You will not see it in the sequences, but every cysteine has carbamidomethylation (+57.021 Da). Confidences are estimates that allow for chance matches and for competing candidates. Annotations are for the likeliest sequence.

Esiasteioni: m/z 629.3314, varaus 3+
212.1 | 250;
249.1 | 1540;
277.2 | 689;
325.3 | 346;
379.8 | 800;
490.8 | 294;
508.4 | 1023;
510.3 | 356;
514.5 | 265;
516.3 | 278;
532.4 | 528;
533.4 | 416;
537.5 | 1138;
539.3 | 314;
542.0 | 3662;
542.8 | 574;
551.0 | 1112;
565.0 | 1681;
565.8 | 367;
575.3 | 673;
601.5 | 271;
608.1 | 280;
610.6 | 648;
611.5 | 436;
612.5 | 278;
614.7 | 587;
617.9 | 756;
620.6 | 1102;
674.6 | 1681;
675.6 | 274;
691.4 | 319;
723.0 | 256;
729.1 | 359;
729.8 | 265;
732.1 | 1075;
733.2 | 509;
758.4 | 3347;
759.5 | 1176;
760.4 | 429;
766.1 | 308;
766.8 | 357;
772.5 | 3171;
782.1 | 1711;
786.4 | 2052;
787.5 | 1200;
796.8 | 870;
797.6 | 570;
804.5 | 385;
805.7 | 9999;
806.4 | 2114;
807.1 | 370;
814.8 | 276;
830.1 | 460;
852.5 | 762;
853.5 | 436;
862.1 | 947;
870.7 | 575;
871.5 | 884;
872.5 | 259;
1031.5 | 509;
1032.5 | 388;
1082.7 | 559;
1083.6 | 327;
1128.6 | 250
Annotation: 532.4 y5, 758.4 y7, 379.8 y7++, 871.5 y8, 1082.7 y10, 542.0 y10++, 610.6 y11++, 674.6 y12++, 732.1 y13++, 805.7 y14++, 537.5 y14+++, 862.1 y15++, 277.2 b2, 539.3 b4, 804.5 b6, 508.4 b8++, 1128.6 b9, 565.0 b9++, 786.4 b6-H2O, 249.1 a2, 796.8 y14-H2O++ or y14-NH3++, 759.5 y7 isotope, 787.5 b6-H2O isotope, 872.5 y8 isotope, 1083.6 y10 isotope
Leading candidate: YLFDKHPNLPEGNLTK
Reliability: 0.99
Mods: none
Elemental formula: C87H132N22O25
Calculated monoisotopic mass: 1884.9734 Da
Error: -0.5 ppm
Bond coverage: 9 of 15
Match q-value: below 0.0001
Organism: Staphylococcus aureus
Residues whose order the peaks leave open: P7-N8, P10-E11, G12-K16

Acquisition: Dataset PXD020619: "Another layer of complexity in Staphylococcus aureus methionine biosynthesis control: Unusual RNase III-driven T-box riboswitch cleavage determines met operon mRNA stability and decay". organism=Staphylococcus aureus subsp. aureus str. Newman. Conditions of this sample: strain: Newman; material: cells; medium: chemically defined medium without methionine; treatment: methionine addition after methionine deprivation; dose: 10 mM methionine; time: 240 min after methionine addition; method: Orbitrap Elite, label-free. Digestion: trypsin. The peptide ions were fragmented by CID. Fragment masses are of low resolution, good to about 0.5 m/z.